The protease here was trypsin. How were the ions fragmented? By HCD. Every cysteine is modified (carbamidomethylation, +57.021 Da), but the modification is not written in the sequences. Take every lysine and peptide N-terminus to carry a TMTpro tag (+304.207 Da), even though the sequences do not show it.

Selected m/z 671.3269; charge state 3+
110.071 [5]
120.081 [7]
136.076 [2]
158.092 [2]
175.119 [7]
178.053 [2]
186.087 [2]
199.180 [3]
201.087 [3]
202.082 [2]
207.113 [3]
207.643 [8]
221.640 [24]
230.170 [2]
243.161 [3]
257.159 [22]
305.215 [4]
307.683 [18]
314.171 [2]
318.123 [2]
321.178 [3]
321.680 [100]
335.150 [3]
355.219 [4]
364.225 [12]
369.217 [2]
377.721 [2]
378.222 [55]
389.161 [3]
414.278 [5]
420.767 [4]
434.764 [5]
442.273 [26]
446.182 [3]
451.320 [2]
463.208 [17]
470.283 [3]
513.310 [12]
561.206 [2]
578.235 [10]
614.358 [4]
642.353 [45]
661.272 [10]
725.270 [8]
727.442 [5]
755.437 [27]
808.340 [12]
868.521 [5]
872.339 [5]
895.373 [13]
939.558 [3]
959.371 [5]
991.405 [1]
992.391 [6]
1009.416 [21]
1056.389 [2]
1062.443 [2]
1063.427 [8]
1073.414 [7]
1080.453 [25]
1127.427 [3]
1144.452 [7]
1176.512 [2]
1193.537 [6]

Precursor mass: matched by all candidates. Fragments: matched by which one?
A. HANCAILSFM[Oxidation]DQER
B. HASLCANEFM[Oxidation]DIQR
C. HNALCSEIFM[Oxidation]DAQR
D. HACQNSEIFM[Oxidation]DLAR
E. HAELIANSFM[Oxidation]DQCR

E, sequence HAELIANSFM[Oxidation]DQCR. A count of matched b and y ions gives 5 for A, 5 for B, 3 for C, 5 for D and 21 for E.

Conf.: high, 99%
Explained peaks: H immonium (110.071) | F immonium (120.081) | y1-NH3 (158.092) | y1 (175.119) | int(AN) (186.087) | int(AE) (201.087) | int(NS) (202.082) | b1^2 (221.640) | b2^2 (257.159) | tag ion (305.215) | int(AEL) (314.171) | y2-NH3 (318.123) | b3^2 (321.680) | y2 (335.150) | b4-H2O^2 (369.217) | b4^2 (378.222) | a1 (414.278) | b5^2 (434.764) | b1 (442.273) | y3-NH3 (446.182) | y3 (463.208) | b6^2 (470.283) | b2 (513.310) | y4-NH3 (561.206) | y4 (578.235) | a3 (614.358) | b3 (642.353) | y5-CH4SO (661.272) | y5 (725.270) | a4 (727.442) | b4 (755.437) | y6-CH4SO (808.340) | b5 (868.521) | y6 (872.339) | y7-CH4SO (895.373) | b6 (939.558) | y7 (959.371) | y8-CH4SO (1009.416) | y8-NH3 (1056.389) | y8 (1073.414) | y9-CH4SO (1080.453) | y9-NH3 (1127.427) | y9 (1144.452) | y10-CH4SO (1193.537)